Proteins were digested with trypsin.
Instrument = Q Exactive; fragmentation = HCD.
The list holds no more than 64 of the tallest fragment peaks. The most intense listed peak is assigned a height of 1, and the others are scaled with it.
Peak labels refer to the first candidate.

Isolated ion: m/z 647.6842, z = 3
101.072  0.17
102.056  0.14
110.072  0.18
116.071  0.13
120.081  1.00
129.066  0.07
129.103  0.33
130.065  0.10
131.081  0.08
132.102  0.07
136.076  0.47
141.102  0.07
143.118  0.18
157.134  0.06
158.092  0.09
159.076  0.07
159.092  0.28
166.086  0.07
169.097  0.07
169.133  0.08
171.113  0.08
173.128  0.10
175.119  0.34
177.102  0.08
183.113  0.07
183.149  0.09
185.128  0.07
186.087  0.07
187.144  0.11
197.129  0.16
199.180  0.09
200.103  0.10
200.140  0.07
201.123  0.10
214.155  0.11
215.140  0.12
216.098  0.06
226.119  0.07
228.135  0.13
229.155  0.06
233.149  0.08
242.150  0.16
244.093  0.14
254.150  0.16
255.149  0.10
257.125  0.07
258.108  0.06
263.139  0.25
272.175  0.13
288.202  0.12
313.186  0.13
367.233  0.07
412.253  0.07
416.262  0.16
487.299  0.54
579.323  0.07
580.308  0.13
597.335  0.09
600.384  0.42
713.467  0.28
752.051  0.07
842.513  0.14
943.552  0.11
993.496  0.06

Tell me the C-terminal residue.
R (arginine).

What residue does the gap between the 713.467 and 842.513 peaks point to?
Here the gap is 129.046, a match for glutamate (E) with its residue mass of 129.043.

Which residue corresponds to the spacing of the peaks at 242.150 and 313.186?
Between the peaks lies a gap of 71.036, matching alanine (A), for which the residue mass is 71.037.

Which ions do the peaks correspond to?
y1 +R = 175.12; y2 +L = 288.20; y3 +Q = 416.26; y4 +A = 487.30; y5 +L = 600.38; y6 +L = 713.47; y7 +E = 842.51; y8 +T = 943.55; b2 +QL = 242.15; b3 +A = 313.19; b4 +V = 412.25; b6 +NA = 597.34; y1-NH3 = 158.09; b6-H2O = 579.32; b6-NH3 = 580.31; a1 = 101.07; a2 = 214.16; internal NAA = 257.13; imm E = 102.06

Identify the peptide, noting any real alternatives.
  QLAVNAAQDSTELLAQLR (0.99)

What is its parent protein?
T-complex protein 1 subunit alpha (BOX15_Mlig005579g1, A0A267DMU8), residues 459 to 476; the same sequence is also encoded elsewhere (other genes: 3).

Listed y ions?
y1, y2, y3, y4, y5, y6, y7 and y8.